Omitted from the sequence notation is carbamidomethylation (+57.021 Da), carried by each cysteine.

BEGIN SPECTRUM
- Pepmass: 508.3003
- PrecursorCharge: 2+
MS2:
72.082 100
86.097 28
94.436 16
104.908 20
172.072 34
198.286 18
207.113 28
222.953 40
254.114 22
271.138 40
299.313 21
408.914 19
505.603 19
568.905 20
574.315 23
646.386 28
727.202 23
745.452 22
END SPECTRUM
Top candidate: NGVVSTLAVR (0.55)
Measured neutral mass: 1014.586 Da
Fragment matches:
ion	m/z
V immonium	72.08
L/I immonium	86.10
b2	172.07
b3-NH3	254.11
b3	271.14
y6	646.39
y7	745.45

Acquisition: Sampled organism(s): Sordaria macrospora. Proximity labeling (BioID) with a smaller miniTurboID biotin ligase was tested in the filamentous fungus Sordaria macrospora, using the STRIPAK interactor SCI1 as bait. Strains expressing SCI1-TurboID, SCI1-miniTurboID (complementing a sci1 deletion) or free TurboID (control) were grown in three biological replicates, and biotinylated proteins were enriched and identified by label-free LC-MS. Sample conditions: material: mycelium, biotin affinity-enriched proteins; medium: Biomalt maize medium. Peptides were generated by digestion with trypsin. Which instrument? Q Exactive HF. The software merged each recognised isotope cluster into one peak at charge 1.